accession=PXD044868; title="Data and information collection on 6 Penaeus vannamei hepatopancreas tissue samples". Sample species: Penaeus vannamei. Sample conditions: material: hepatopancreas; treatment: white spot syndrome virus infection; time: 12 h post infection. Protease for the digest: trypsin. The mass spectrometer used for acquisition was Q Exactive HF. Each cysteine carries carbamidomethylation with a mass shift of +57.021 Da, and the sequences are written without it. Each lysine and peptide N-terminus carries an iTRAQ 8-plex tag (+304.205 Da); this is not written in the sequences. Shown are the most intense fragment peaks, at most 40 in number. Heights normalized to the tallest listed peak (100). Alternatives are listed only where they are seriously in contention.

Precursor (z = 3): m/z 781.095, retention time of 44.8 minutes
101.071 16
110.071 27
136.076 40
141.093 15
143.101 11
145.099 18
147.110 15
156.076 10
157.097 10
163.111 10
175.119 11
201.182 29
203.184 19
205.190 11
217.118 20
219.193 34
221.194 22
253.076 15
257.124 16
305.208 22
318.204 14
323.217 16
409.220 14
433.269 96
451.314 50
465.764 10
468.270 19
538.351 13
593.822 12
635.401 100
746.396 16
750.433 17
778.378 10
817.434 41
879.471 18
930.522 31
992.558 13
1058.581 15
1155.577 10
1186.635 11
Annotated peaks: 451.31 -> y1+, 538.35 -> y2+, 635.40 -> y3+, 318.20 -> y3++, 750.43 -> y4+, 879.47 -> y5+, 992.56 -> y6+, 433.27 -> b1+, 746.40 -> b4+, 817.43 -> b5+, 930.52 -> b6+, 1058.58 -> b7+, 1186.64 -> b8+, 257.12 -> int(QQ), 101.07 -> Q immonium, 136.08 -> Y immonium
Peptide: QPSEAIQQYLEDPSK [0.90]
Modified residues: only the fixed ones
Chemical formula: C89[13C]14H165N25[15N]2O34
Calculated monoisotopic mass: 2340.2423 Da
Matched intensity: 56%
Cleavages seen: 12 of 14
From protein: E1 ubiquitin-activating enzyme (C7M84_001539, A0A3R7QI84)
Residues: 606-620
Organism: Penaeus vannamei